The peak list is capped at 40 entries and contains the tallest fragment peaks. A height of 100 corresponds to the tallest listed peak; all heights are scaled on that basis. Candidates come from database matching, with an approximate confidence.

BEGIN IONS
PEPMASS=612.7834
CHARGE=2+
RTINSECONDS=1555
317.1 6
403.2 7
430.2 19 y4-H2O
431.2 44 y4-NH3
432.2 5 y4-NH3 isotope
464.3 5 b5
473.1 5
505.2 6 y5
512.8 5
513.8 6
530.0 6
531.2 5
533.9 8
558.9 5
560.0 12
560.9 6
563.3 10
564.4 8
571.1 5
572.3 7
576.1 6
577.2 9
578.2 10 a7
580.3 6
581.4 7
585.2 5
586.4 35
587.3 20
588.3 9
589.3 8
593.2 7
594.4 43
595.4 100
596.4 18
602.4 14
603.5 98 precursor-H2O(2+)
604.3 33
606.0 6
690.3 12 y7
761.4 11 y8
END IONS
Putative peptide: SAFSAAANGSADR (confidence 0.90)
Monoisotopic mass: 1223.5531 Da | Precursor mass error: -0.7 ppm | Share of listed intensity explained: 33% | Bonds covered: 3 of 12 | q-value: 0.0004 | Measured neutral mass: 1223.552 Da

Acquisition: Enzyme used for proteolysis: trypsin. Dissociation method: CID. The fragment scans are low resolution (about ±0.5 m/z).